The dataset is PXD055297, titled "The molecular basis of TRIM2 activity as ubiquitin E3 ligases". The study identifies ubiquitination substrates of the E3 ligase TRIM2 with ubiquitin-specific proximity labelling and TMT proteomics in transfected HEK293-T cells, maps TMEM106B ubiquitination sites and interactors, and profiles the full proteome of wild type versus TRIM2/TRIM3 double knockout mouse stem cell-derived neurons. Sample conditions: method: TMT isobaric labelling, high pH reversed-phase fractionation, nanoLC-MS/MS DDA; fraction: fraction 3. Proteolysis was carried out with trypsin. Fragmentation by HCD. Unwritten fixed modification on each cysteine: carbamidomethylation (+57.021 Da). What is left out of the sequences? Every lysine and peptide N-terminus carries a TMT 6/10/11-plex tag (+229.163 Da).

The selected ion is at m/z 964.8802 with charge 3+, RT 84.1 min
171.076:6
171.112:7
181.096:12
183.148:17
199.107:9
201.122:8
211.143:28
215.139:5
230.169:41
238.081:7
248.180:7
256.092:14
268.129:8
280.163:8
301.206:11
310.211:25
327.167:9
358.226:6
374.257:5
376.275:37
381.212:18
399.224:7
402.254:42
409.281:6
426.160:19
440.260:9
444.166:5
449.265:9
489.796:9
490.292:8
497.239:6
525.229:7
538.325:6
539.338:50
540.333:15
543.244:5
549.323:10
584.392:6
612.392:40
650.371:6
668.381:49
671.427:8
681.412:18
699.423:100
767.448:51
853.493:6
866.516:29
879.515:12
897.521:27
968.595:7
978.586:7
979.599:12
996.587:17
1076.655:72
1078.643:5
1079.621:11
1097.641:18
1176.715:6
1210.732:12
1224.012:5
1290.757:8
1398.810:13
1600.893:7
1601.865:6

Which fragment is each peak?
171.112 int(TP-CO)
181.096 int(TP-H2O)
183.148 int(PL-CO)
199.107 int(TP)
201.122 int(LS)
211.143 int(PL)
215.139 int(TL)
230.169 tag ion
301.206 b1
310.211 int(VPL)
374.257 a2
376.275 y1
399.224 int(TPLS)
402.254 b2
409.281 int(VPLV)
538.325 int(PLVVE)
539.338 y2
584.392 a4
612.392 b4
650.371 y3-H2O
668.381 y3
671.427 a5
681.412 b5-H2O
699.423 b5
767.448 y4
866.516 y5
879.515 b7-H2O
897.521 b7
968.595 a8
978.586 b8-H2O
979.599 y6
996.587 b8
1076.655 y7
1079.621 b9-H2O
1097.641 b9
1210.732 b10
1290.757 y9

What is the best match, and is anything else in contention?
ATPLSPTVTLSM(+15.99)SADVPLVVEYK, high, 90%

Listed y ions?
y1, y2, y3, y4, y5, y6, y7 and y9.